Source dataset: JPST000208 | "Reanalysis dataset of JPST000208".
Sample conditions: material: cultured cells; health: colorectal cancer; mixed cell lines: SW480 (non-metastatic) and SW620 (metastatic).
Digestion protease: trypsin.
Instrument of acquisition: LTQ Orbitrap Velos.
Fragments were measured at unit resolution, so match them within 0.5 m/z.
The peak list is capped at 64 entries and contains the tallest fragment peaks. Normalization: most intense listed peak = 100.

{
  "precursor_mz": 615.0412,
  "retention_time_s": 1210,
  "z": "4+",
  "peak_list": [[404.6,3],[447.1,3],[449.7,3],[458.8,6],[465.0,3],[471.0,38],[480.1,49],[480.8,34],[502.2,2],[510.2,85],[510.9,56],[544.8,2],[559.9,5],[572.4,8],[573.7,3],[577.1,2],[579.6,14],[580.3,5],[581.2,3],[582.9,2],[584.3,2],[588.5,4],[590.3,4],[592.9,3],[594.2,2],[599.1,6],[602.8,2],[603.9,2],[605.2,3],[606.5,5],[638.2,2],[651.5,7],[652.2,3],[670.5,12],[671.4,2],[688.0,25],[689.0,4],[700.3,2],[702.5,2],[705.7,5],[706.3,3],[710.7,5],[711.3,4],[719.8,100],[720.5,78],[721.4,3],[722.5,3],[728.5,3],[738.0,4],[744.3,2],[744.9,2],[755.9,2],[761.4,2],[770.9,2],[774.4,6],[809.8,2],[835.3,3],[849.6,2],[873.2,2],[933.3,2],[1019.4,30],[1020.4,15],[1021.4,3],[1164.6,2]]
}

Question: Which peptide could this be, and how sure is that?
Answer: HHEQEM(+15.99)EKHHVPSDFNVNVK, probability 98%

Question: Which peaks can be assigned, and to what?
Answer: y(6) = 720.5 | y(7) = 835.3 | y(9) = 1019.4 | y(9)²⁺ = 510.2 | y(10)²⁺ = 559.9 | b(10)²⁺ = 670.5 | b(11)²⁺ = 719.8 | b(11)³⁺ = 480.1 | y(12)-H2O²⁺ = 688.0 | y(6) isotope = 721.4 | y(9) isotope = 1020.4